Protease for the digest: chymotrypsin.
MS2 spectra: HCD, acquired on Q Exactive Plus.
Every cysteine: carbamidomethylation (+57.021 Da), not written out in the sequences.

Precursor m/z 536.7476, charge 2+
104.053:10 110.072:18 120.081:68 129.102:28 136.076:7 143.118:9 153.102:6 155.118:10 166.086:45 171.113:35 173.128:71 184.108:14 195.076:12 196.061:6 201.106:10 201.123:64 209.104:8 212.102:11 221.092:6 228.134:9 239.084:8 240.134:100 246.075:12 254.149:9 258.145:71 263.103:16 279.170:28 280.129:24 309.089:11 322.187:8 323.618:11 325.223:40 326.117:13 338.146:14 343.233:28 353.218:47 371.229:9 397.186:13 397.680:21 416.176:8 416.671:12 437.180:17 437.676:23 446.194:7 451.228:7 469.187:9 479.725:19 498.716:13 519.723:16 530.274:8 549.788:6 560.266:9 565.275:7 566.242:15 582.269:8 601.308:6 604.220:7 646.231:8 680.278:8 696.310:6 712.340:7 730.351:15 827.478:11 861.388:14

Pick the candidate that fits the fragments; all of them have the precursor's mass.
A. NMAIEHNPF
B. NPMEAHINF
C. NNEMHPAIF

Answer: B, NPMEAHINF. Looking at matched b and y ions, we get 3 for A, 10 for B and 3 for C.

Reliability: near certain, 99%
Fragment ions: imm. M 104.05, imm. H 110.07, imm. F 120.08, y1 166.09, a2 184.11, b2-NH3 195.08, b2 212.10, y2-NH3 263.10, y2 280.13, internal AHI 322.19, b3-NH3 326.12, internal EAH 338.15, b7^2 397.19, internal EAHI 451.23, internal MEAH 469.19, y8^2 479.73, y4 530.27, internal PMEAH 566.24, y5 601.31, b6 680.28, y6-H2O 712.34, y6 730.35, y7 861.39